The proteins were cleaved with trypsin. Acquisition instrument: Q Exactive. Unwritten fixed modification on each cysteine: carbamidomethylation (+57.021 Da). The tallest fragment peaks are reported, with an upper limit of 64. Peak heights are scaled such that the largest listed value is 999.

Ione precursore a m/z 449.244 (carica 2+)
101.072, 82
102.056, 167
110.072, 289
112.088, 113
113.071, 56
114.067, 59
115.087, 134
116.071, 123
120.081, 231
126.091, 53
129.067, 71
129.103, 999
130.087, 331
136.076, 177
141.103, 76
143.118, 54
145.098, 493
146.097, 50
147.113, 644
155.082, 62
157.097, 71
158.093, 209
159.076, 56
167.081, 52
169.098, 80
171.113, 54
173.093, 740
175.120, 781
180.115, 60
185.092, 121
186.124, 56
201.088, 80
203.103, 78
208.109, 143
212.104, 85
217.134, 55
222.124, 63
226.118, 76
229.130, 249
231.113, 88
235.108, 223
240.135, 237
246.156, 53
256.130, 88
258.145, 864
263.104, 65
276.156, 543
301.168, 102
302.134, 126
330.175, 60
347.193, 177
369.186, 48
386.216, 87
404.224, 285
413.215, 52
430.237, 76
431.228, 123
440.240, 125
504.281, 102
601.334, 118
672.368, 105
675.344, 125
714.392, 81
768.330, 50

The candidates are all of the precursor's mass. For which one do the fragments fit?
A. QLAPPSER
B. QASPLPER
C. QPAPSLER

Choice C, QPAPSLER. Tally of matched b and y ions: 1 for A, 1 for B and 6 for C.

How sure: very strong, 99%
Fragment ions:
a1 101.072
immonium E 102.056
immonium R-NH3 112.088
y1-NH3 158.093
y1 175.120
b2-H2O 208.109
b2 226.118
y5^2 301.168
p-H2O^2 440.240
y4 504.281
y5 601.334
y6 672.368